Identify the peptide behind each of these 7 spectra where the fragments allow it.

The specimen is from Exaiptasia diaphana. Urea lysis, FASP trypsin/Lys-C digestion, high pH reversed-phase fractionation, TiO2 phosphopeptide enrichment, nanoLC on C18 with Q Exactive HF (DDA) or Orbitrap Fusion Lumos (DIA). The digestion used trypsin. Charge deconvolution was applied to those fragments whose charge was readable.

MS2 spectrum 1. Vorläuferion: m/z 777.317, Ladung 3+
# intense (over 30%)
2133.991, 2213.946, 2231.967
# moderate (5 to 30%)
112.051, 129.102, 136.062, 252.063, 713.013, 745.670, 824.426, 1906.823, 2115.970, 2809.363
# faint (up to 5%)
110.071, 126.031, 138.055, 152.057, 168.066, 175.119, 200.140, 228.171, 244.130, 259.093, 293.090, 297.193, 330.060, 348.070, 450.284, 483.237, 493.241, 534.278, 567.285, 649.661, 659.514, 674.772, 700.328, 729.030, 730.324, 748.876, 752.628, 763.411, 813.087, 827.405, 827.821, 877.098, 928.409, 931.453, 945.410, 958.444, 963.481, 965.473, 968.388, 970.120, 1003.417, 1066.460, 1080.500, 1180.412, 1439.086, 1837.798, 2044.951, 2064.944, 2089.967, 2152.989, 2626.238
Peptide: KVS[Phospho]EASYHTS[Phospho]DSDSPEKFR
ID confidence: medium
Marked peaks: 175.12: y1; 450.28: y3; 763.41: y6; 965.47: y8; 483.24: y8++; 1080.50: y9; 674.77: y11++; 968.39: y16++; 228.17: b2; 1837.80: y16-H3PO4; 297.19: b3-H3PO4; 493.24: b9-H3PO4++; 110.07: Imm-H

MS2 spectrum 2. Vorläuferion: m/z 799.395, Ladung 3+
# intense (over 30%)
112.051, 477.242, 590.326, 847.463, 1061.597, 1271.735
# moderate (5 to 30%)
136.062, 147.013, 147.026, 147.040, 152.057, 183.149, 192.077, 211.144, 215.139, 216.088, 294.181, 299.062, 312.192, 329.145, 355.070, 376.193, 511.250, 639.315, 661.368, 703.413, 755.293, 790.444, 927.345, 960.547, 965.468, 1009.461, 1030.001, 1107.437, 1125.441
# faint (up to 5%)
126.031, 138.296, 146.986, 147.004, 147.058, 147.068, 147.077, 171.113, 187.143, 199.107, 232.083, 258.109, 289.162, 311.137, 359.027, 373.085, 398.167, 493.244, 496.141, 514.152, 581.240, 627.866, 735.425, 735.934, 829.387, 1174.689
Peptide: STS[Phospho]ASIQGDPTPITLGSIITSNR
ID confidence: low
Runners-up: S[Phospho]TSASIQGDPTPITLGSIITSNR (very low); ST[Phospho]SASIQGDPTPITLGSIITSNR (very low); STSAS[Phospho]IQGDPTPITLGSIITSNR (very low)
Too few site-determining ions to place the modification firmly.
Marked peaks (first sequence): 289.16: y2; 376.19: y3; 477.24: y4; 590.33: y5; 703.41: y6; 790.44: y7; 847.46: y8; 960.55: y9; 1061.60: y10; 1174.69: y11; 1271.74: y12; 735.43: y14++; 514.15: b5; 755.29: b7; 927.35: b9; 1125.44: b11; 258.11: b3-H3PO4; 329.15: b4-H3PO4; 496.14: b5-H2O; 1107.44: b11-H2O; 171.11: internal-LG; 183.15: internal-PI-CO; 187.14: internal-IT-CO; 199.11: internal-PT; 211.14: internal-PI; 215.14: internal-IT; 294.18: internal-TPI-H2O; 312.19: internal-TPI; 398.17: internal-QGDP

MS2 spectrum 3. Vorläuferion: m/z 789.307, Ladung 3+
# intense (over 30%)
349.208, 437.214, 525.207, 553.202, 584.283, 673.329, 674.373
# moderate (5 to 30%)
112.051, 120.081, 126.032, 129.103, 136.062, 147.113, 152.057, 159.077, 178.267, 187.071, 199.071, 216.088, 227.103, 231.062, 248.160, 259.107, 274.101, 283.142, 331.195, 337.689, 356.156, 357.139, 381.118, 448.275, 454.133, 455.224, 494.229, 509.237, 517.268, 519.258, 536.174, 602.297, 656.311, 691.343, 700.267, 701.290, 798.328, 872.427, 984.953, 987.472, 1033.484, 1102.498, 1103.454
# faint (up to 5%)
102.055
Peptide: GESTGLEFDDDDDS[Phospho]EPEVTTK
ID confidence: high
Calculated monoisotopic mass: 2364.9006 Da
Residues the ladder does not order: G1-E2, T4-E15, P16-E17
Marked peaks: 147.11: y1; 248.16: y2; 349.21: y3; 448.28: y4; 674.37: y6; 337.69: y6++; 187.07: b2; 274.10: b3; 129.10: y1-H2O; 331.20: y3-H2O; 872.43: y8-H3PO4; 1102.50: y10-H3PO4; 357.14: b4-H2O; 159.08: a2; 102.06: Imm-E; 120.08: Imm-F

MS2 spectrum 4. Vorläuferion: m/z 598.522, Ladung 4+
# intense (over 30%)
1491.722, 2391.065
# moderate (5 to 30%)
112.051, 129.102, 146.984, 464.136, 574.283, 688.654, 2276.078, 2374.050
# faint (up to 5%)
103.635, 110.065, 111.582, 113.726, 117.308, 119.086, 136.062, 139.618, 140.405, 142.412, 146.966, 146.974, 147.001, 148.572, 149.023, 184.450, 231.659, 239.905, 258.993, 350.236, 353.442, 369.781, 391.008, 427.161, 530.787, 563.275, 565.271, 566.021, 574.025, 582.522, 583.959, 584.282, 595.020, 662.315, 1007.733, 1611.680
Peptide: KT[Phospho]SMDEKPAMEAKPDVTM[Oxidation]GTK
ID confidence: very low
Runners-up: KTS[Phospho]MDEKPAM[Oxidation]EAKPDVTMGTK (very low); KT[Phospho]SMDEKPAM[Oxidation]EAKPDVTMGTK (very low)
Too few site-determining ions to place the modification firmly.
Marked peaks (first sequence): 662.32: y12++; 1491.72: y14; 129.10: y1-H2O; 574.03: precursor-H3PO4++++; 582.52: precursor-CH4SO++++; 2391.07: precursor

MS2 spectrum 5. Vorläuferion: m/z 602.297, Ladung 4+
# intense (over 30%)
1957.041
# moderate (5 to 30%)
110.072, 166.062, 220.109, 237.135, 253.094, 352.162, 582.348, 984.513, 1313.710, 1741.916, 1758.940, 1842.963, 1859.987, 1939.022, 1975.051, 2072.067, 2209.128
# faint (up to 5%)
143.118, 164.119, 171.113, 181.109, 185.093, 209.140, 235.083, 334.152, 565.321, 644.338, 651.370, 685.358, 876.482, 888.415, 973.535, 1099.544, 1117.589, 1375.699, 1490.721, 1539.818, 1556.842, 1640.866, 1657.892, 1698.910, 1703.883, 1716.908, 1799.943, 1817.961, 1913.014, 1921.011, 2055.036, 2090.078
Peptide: VHDPTTTSRPVSGPPQS[Phospho]PPRGR
ID confidence: high
Calculated monoisotopic mass: 2405.1601 Da
Residues the ladder does not order: V1-H2, P4-S17, P18-R22
Marked peaks: 582.35: y5; 2055.04: y19; 237.14: b2; 352.16: b3; 565.32: y5-NH3; 651.37: y6-H3PO4; 876.48: y8-H3PO4; 973.54: y9-H3PO4; 1117.59: y11-H3PO4; 1313.71: y13-H3PO4; 1556.84: y15-H3PO4; 1657.89: y16-H3PO4; 1758.94: y17-H3PO4; 1859.99: y18-H3PO4; 1957.04: y19-H3PO4; 2072.07: y20-H3PO4; 2209.13: y21-H3PO4; 334.15: b3-H2O; 209.14: a2; 253.09: internal-HD; 644.34: internal-PTTTSR; 110.07: Imm-H

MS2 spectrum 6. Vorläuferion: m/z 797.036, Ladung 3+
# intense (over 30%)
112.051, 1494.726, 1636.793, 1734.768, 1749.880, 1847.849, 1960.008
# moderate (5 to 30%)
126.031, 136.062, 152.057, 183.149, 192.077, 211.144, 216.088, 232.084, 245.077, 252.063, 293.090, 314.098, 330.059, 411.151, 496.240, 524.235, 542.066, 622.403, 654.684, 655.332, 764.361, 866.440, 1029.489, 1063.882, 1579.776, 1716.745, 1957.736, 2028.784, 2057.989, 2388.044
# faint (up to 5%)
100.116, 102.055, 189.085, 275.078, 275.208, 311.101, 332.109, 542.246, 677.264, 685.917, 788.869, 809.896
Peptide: ESDPILGTDGS[Phospho]GDDEKAPLHKK
ID confidence: medium
Runners-up: ESDPILGT[Phospho]DGSGDDEKAPLHKK (very low)
Too few site-determining ions to place the modification firmly.
Marked peaks (first sequence): 275.21: y2; 622.40: y5; 1734.77: y16; 1847.85: y17; 2057.99: y19; 1029.49: y19++; 332.11: b3; 542.25: b5; 655.33: b6; 1579.78: y15-H3PO4; 1636.79: y16-H3PO4; 1716.75: y16-H2O; 1749.88: y17-H3PO4; 1960.01: y19-H3PO4; 314.10: b3-H2O; 411.15: b4-H2O; 524.24: b5-H2O; 102.06: a1; 189.09: a2; 183.15: internal-PI-CO; 211.14: internal-PI; 245.08: internal-DE

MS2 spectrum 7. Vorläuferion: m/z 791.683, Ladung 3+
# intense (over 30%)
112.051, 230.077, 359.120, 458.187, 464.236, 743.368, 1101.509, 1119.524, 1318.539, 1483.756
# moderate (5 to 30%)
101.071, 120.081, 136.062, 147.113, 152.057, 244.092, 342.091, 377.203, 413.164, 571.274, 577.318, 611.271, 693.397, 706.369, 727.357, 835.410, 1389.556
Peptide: DNEVLGVEQATSS[Phospho]QEELSTEK
ID confidence: medium
Runners-up: DNEVLGVEQATS[Phospho]SQEELSTEK (very low)
Too few site-determining ions to place the modification firmly.
Marked peaks (first sequence): 147.11: y1; 377.20: y3; 464.24: y4; 577.32: y5; 706.37: y6; 835.41: y7; 1318.54: y11; 1389.56: y12; 230.08: b2; 359.12: b3; 458.19: b4; 571.27: b5; 727.36: b7; 1119.52: y10-H3PO4; 342.09: b3-NH3; 611.27: b6-NH3; 244.09: internal-NE; 101.07: Imm-Q